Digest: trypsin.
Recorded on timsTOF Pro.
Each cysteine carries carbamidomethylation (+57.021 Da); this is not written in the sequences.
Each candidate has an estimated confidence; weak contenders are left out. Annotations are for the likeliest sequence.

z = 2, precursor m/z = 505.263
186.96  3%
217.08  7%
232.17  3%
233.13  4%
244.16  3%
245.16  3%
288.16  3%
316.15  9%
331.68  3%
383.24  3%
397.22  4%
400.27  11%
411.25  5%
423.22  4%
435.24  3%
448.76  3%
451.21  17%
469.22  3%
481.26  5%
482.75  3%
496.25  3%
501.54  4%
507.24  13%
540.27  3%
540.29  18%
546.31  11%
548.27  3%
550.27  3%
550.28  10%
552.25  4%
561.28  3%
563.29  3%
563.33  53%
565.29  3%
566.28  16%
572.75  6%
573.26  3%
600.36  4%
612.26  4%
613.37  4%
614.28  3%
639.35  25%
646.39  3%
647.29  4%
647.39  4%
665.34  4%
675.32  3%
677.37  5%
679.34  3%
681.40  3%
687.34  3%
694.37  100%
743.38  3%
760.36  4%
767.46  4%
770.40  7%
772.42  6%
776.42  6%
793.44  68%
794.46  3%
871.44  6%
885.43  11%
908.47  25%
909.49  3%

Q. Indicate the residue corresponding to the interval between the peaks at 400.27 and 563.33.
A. Observed 163.06, residue mass 163.06, matched to tyrosine (Y).

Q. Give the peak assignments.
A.
217.08	b2
244.16	y2
288.16	a3
316.15	b3
383.24	y3-NH3
397.22	y6++
400.27	y3
451.21	int(MYR)
546.31	y4-NH3
548.27	int(MYRP)
550.28	int(VMYR)
563.33	y4
694.37	y5
793.44	y6
908.47	y7

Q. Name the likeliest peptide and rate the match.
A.
* TDVMYRPK | almost certain, 99%

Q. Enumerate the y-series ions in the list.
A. y2, y3, y4, y5, y6 and y7.

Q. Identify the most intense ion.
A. For m/z 694.37, the assignment is y5: the last 5 residues (MYRPK), charge 1+.